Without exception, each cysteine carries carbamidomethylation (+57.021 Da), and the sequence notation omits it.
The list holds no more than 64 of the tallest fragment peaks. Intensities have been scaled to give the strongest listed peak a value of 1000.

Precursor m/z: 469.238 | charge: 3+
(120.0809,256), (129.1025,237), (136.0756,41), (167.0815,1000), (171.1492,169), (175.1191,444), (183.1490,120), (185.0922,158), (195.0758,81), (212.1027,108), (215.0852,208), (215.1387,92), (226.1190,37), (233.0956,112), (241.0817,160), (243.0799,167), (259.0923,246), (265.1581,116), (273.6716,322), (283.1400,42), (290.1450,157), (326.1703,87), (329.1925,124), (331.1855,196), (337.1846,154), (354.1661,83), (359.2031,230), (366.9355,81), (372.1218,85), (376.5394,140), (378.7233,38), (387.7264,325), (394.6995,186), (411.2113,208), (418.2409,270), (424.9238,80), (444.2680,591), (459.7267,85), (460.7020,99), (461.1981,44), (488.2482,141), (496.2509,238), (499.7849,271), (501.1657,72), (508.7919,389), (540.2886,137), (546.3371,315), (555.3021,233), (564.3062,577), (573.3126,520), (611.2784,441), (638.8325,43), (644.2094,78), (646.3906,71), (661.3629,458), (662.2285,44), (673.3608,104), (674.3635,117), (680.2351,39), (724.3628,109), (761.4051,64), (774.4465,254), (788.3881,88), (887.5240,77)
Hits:
  EMEELLDKKN[Deamidated]R, probability 99%
Modifications: deamidation on N10
Calculated mass: 1404.6919 Da
Share of listed intensity explained: 51%
From protein: Coiled-coil domain-containing protein 102B (CCDC102B, Q68D86)
Taxon: Homo sapiens
Measured neutral mass: 1404.692 Da
Annotated peaks:
(120.0809,256) "none", (129.1025,237) "none", (136.0756,41) "none", (167.0815,1000) "none", (171.1492,169) "none", (175.1191,444) "y1", (183.1490,120) "none", (185.0922,158) "none", (195.0758,81) "none", (212.1027,108) "none", (215.0852,208) "none", (215.1387,92) "none", (226.1190,37) "none", (233.0956,112) "a2", (241.0817,160) "int EE-18", (243.0799,167) "b2-18", (259.0923,246) "int EE", (265.1581,116) "y4-17(2+)", (273.6716,322) "y4(2+)", (283.1400,42) "none", (290.1450,157) "y2", (326.1703,87) "none", (329.1925,124) "none", (331.1855,196) "y5(2+)", (337.1846,154) "none", (354.1661,83) "none", (359.2031,230) "none", (366.9355,81) "none", (372.1218,85) "b3-18", (376.5394,140) "none", (378.7233,38) "y6-18(2+)", (387.7264,325) "y6(2+)", (394.6995,186) "none", (411.2113,208) "none", (418.2409,270) "y3", (424.9238,80) "none", (444.2680,591) "y7(2+)", (459.7267,85) "none", (460.7020,99) "none", (461.1981,44) "none", (488.2482,141) "none", (496.2509,238) "none", (499.7849,271) "y8-18(2+)", (501.1657,72) "b4-18", (508.7919,389) "y8(2+)", (540.2886,137) "none", (546.3371,315) "y4", (555.3021,233) "none", (564.3062,577) "y9-18(2+)", (573.3126,520) "y9(2+)", (611.2784,441) "none", (638.8325,43) "y10(2+)", (644.2094,78) "none", (646.3906,71) "none", (661.3629,458) "y5", (662.2285,44) "none", (673.3608,104) "none", (674.3635,117) "none", (680.2351,39) "none", (724.3628,109) "none", (761.4051,64) "none", (774.4465,254) "y6", (788.3881,88) "none", (887.5240,77) "y7"

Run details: Species of origin: Homo sapiens. Cleaved with trypsin. Dissociation method: HCD.